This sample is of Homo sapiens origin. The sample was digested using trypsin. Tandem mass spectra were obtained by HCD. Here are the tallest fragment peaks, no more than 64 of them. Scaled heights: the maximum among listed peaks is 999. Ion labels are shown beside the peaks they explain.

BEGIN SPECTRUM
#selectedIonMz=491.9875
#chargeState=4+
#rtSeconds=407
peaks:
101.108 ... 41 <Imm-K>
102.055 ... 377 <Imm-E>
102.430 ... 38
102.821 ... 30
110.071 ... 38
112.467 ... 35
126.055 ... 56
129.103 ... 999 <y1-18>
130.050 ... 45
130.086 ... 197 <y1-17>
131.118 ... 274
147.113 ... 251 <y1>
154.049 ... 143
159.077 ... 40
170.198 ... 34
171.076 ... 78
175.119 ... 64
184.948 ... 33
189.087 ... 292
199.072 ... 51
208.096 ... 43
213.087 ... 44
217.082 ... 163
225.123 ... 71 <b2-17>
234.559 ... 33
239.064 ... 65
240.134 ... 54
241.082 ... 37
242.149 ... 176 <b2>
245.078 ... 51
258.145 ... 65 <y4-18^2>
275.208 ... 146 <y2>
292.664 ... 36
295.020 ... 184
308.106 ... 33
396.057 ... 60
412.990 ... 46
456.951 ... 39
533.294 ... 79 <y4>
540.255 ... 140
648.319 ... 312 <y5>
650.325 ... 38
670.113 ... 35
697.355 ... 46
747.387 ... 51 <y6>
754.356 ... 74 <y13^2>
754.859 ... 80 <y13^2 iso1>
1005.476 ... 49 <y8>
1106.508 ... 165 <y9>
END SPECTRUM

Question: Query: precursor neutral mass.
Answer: 1963.921 Da, which is the difference m/z − 1.00728 multiplied by 4.

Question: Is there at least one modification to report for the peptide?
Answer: Modifications to report: none.

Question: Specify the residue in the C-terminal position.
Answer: K, lysine.

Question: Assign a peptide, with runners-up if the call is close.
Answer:
1) LQSEDSAKTEEVDEEKK - 99%

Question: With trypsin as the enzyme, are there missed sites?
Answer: The sequence shows 2: after K8 and K16.